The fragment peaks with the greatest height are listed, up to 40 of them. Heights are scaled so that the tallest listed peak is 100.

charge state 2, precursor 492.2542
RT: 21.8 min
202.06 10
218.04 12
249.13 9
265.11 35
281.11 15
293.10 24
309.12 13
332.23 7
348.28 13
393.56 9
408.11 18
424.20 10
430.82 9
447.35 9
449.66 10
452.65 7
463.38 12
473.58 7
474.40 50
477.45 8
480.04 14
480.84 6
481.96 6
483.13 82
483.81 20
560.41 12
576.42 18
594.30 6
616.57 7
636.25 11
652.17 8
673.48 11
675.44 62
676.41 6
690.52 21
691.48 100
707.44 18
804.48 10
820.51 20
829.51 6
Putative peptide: YEDLDGK[+8.0142]K[+8.0142] - near certain
Elemental formula: C30[13C]12H66N6[15N]4O16 | Calculated monoisotopic mass: 982.4942 Da | Precursor error: -0.4 ppm | Bonds covered: 6 of 7 | Protein: Phosphoglycerate kinase (pgk, A6QF82) | Observed mass: 982.494 Da | Order not fixed by the main ion series: G6-K7
Fragment matches:
ion	m/z
a2	265.11
b2	293.10
y3	348.28
b3	408.11
y4	463.38
p-H2O²⁺	483.13
y5	576.42
b5	636.25
y6	691.48
y7	820.51
b7	829.51

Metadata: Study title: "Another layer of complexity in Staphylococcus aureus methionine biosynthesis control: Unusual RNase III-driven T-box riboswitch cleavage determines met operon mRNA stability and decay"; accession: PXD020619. The sample under study is from Staphylococcus aureus subsp. aureus str. Newman. Protease: trypsin. The technique used to fragment the peptides was CID. Fragment masses are of low resolution, good to about 0.5 m/z.